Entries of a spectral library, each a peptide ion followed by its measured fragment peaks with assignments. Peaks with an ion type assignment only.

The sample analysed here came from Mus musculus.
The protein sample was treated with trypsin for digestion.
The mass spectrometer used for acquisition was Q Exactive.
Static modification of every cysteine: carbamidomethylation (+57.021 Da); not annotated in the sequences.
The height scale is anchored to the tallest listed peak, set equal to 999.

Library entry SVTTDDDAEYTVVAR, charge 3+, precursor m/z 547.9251
136.076	716	imm. Y
159.113	860	a2
173.128	121	internal-VT-CO
175.108	105	internal-TT-CO
175.119	484	y1
187.108	295	b2
199.144	51	internal-VV
201.124	52	internal-VT
203.103	184	internal-TT
229.129	48	y2-NH3
231.061	58	internal-DD
246.156	94	y2
247.107	98	internal-YT-H2O
265.118	94	internal-YT
328.197	66	y3-NH3
345.224	714	y3
444.293	532	y4
545.339	949	y5
708.404	999	y6
819.442	198	y7-H2O
837.445	306	y7
908.484	79	y8
1138.535	90	y10
1253.563	96	y11
Probability: 99%